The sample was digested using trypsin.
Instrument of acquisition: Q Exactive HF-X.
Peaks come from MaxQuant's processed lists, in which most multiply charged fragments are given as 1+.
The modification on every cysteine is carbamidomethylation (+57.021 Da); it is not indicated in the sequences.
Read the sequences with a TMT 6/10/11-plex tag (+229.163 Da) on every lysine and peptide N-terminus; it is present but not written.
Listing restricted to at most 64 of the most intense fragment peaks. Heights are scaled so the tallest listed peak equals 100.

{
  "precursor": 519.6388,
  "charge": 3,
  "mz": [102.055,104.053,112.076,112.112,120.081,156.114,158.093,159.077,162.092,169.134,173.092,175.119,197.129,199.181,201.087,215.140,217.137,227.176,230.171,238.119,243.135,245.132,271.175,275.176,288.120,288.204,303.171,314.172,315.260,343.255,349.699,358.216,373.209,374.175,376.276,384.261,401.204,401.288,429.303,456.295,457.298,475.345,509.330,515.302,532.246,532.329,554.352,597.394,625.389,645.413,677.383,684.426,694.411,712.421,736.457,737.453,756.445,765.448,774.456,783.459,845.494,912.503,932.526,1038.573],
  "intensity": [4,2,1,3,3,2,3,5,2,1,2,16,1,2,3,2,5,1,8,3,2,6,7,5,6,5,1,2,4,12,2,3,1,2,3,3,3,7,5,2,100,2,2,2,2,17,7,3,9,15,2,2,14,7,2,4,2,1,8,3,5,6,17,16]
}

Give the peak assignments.
* 175.12 = y1
* 288.20 = y2
* 401.29 = y3
* 532.33 = y4
* 645.41 = y5
* 774.46 = y6
* 845.49 = y7
* 932.53 = y8
* 343.26 = b1
* 457.30 = b2
* 554.35 = b3
* 625.39 = b4
* 712.42 = b5
* 783.46 = b6
* 912.50 = b7
* 158.09 = y1-NH3
* 271.18 = y2-NH3
* 384.26 = y3-NH3
* 515.30 = y4-NH3
* 756.45 = y6-H2O
* 694.41 = b5-H2O
* 765.45 = b6-H2O
* 315.26 = a1
* 429.30 = a2
* 597.39 = a4
* 684.43 = a5
* 159.08 = int(AS)
* 173.09 = int(AE-CO)
* 199.18 = int(LL-CO)
* 201.09 = int(AE)
* 215.14 = int(EI-CO)
* 217.14 = int(IM-CO)
* 227.18 = int(LL)
* 243.14 = int(EI)
* 245.13 = int(IM)
* 288.12 = int(SAE)
* 314.17 = int(AEI)
* 358.22 = int(IML)
* 374.18 = int(EIM)
* 401.20 = int(SAEI)
* 102.06 = E immonium
* 104.05 = M immonium
* 230.17 = whole tag

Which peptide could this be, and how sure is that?
LNPASAEIMLLR
Probability: 99%

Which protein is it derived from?
Protein Hook homolog 1 (HOOK1, Q9UJC3), residues 624 to 635.

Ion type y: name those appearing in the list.
y1, y2, y3, y4, y5, y6, y7 and y8.